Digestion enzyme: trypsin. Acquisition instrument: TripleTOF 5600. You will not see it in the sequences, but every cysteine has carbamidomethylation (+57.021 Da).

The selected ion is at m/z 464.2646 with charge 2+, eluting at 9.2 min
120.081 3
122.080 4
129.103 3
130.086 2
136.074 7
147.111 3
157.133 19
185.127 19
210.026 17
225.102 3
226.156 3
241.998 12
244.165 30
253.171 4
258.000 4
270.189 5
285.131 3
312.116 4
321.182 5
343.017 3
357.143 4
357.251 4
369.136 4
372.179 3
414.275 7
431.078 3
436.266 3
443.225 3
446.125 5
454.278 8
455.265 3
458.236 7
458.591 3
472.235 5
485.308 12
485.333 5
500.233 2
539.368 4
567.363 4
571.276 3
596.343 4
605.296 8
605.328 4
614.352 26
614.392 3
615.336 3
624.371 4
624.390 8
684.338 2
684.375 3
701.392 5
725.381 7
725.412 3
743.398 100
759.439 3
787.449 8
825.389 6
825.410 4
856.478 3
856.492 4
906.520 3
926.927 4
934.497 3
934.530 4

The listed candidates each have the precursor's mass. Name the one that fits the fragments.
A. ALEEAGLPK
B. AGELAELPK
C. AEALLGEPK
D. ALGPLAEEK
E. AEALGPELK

ALEEAGLPK, labeled A. Looking at matched b and y ions, we get 10 for A, 5 for B, 3 for C, 4 for D and 2 for E.

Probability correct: 99%
Fragment annotation:
- y1-H2O, 129.103
- y1-NH3, 130.086
- y1, 147.111
- a2, 157.133
- b2, 185.127
- y2-H2O, 226.156
- y2, 244.165
- y3, 357.251
- internal LEE, 372.179
- y4, 414.275
- y5, 485.308
- b6, 571.276
- y6-H2O, 596.343
- y6, 614.352
- y7-H2O, 725.381
- y7, 743.398
- y8, 856.478